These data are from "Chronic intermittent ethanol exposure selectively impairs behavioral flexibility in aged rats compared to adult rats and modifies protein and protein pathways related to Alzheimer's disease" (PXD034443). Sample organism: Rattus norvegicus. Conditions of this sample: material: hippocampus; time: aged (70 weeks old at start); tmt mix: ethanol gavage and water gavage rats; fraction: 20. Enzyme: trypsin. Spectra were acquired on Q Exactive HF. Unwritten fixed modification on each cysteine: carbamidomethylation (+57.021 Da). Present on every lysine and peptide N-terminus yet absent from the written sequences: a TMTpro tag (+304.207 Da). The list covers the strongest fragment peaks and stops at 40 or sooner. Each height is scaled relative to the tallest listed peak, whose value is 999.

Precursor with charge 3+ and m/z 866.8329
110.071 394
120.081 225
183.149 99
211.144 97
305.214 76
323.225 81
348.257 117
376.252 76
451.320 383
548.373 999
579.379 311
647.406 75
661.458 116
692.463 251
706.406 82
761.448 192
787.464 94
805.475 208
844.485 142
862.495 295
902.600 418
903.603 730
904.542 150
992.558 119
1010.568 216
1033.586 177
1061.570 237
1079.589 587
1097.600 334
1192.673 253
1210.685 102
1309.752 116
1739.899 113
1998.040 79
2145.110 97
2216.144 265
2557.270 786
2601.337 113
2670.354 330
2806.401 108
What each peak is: [(902.600, "y5"), (451.320, "y1"), (579.379, "y2"), (862.495, "b6"), (692.463, "y3"), (120.081, "imm F"), (761.448, "b5"), (844.485, "b6-H2O"), (348.257, "a1"), (305.214, "whole tag"), (376.252, "b1"), (647.406, "b4")]
Possible sequences:
* ALTGNTFSLVDCIPLLQK	0.90
Modified residues: only the fixed ones | Molecular formula: C105[13C]14H198N24[15N]4O33S | Monoisotopic mass: 2597.4748 Da | Precursor mass error: +0.8 ppm | Bond coverage: 8 of 17 | From protein: Huntingtin (Htt, P51111) | Position in protein: 767-784 | Taxon: Rattus norvegicus | Observed mass: 2597.477 Da